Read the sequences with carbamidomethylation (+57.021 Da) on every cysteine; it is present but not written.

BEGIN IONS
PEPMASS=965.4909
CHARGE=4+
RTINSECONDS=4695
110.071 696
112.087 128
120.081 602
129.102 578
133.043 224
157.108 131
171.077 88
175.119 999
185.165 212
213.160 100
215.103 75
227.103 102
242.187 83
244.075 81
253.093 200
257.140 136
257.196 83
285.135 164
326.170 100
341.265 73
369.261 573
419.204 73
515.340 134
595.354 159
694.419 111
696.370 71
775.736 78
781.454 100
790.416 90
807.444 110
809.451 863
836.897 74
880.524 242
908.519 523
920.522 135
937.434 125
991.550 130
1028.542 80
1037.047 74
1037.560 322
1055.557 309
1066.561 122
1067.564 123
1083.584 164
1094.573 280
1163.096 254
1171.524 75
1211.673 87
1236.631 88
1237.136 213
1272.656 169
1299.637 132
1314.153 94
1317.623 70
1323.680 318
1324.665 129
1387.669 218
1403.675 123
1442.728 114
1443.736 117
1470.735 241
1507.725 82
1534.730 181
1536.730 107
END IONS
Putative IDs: {"LVRPEVDVM[Oxidation]CTAFHDNEETFLKKYLYEIARR": "99%"}
Modified residues: oxidation on M9
Molecular formula: C172H268N46O51S2
Precursor error: +2.9 ppm
Bonds covered: 17 of 30
Assignments: Imm-H = 110.071, Imm-R-NH3 = 112.087, Imm-F = 120.081, Imm-C(cam) = 133.043, y1-H2O+ = 157.108, y1+ = 175.119, a2+ = 185.165, b2+ = 213.160, internal VD = 215.103, internal PE = 227.103, internal LK = 242.187, internal HD = 253.093, internal FH-CO = 257.140, internal KK = 257.196, internal FH = 285.135, internal PEV = 326.170, a3+ = 341.265, b3+ = 369.261, y4+ = 515.340, b5+ = 595.354, b6+ = 694.419, y18+++ = 775.736, a7+ = 781.454, y6-NH3+ = 790.416, y6+ = 807.444, b7+ = 809.451, a8+ = 880.524, b8+ = 908.519, y7+ = 920.522, b9-CH4SO+ = 991.550, y16-NH3++ = 1028.542, y16++ = 1037.047, b9-H2O+ = 1037.560, b9+ = 1055.557, y8-NH3+ = 1066.561, y8-NH3+ M+1 = 1067.564, y8+ = 1083.584, y17++ = 1094.573, y18++ = 1163.096, y9+ = 1211.673, y19++ = 1236.631, y19++ M+1 = 1237.136, y21-NH3++ = 1314.153, b12+ = 1387.669, b13-CH4SO+ = 1470.735, b13+ = 1534.730

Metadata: Origin (species): Homo sapiens. Experimental condition: clinical group: histologically normal; time: adult; material: rectum; extract: basic reversed-phase peptide fractionation; method: basic reversed-phase fractionation, LTQ Orbitrap Elite; fraction: 04. Protease used: trypsin. Fragmentation mode: HCD.